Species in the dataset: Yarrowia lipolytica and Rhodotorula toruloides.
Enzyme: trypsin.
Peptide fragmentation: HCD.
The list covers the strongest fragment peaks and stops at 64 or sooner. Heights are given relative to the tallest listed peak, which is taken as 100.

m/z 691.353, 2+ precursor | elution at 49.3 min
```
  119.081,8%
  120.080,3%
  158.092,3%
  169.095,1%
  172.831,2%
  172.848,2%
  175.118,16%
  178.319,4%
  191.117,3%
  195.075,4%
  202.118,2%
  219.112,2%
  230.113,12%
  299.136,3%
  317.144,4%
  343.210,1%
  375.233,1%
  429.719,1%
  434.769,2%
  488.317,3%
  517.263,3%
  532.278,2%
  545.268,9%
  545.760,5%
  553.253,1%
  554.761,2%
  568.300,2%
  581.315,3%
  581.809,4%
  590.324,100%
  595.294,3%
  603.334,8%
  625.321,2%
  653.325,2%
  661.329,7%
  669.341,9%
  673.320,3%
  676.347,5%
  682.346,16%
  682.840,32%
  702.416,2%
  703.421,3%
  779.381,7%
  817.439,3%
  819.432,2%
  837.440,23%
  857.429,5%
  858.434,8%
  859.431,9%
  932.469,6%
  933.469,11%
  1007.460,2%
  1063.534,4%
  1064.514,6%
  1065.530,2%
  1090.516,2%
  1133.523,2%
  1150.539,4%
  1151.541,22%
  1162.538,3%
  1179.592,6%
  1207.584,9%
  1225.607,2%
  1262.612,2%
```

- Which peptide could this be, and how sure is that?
  SDVSRPHPMTVR, probability 99%

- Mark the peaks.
  y1-NH3 at 158.092 | y1 at 175.118 | int. VSR at 343.210 | y3 at 375.233 | b8-H2O++ at 429.719 | y9-NH3++ at 532.278 | b5 at 545.268 | b10-H2O++ at 545.760 | b10++ at 554.761 | y10-H2O++ at 581.315 | y10-NH3++ at 581.809 | y10++ at 590.324 | b11-H2O++ at 595.294 | y5 at 603.334 | precursor-H2O++ at 682.346 | precursor-NH3++ at 682.840 | b7 at 779.381 | y7-H2O at 819.432 | y7 at 837.440 | b8-H2O at 858.434 | b8-H2O isotope at 859.431 | b9 at 1007.460 | y9-NH3 at 1063.534 | b10-H2O at 1090.516 | a11 at 1179.592 | b11 at 1207.584

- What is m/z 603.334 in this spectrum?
  It is y5 at m/z 603.334: the last 5 residues (PMTVR), charge 1+.

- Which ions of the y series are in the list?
  y1, y3, y5, y7 and y10.

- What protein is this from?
  5-methyltetrahydropteroyltriglutamate--homocysteine S-methyltransferase (Rt10032_c10g4171, A0A511KL18, Rhodotorula toruloides), residues 535 to 546; the same sequence is also encoded elsewhere (other genes: 3).